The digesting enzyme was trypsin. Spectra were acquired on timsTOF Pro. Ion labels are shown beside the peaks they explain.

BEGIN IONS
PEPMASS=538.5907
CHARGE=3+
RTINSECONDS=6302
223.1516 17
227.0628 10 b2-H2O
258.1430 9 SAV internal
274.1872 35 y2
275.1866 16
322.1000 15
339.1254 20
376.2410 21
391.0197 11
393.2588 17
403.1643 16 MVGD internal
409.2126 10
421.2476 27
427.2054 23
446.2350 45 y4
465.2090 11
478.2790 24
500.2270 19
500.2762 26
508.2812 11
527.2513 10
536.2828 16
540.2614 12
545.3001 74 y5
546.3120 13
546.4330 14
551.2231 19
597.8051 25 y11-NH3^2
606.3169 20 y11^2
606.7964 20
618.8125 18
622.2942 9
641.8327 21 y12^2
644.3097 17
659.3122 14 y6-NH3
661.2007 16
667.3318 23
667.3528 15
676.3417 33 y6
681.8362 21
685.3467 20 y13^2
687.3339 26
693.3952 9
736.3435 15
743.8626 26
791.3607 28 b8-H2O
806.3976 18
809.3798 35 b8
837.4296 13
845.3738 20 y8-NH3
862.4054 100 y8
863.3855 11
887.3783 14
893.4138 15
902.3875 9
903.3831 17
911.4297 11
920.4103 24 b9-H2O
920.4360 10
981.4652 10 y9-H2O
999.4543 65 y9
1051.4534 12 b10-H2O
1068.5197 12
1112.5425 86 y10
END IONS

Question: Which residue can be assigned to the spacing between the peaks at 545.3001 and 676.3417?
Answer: A gap of 131.0416 fits methionine (M), residue mass 131.0405.

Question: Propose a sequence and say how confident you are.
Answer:
- EDSAVIHGEMVGDVR 0.99

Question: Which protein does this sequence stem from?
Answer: Complement C3-like isoform X1 (LOC113049778, A0A6P6KAT0, Carassius auratus), residues 1024 to 1038.

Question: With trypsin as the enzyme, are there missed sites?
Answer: No site was missed.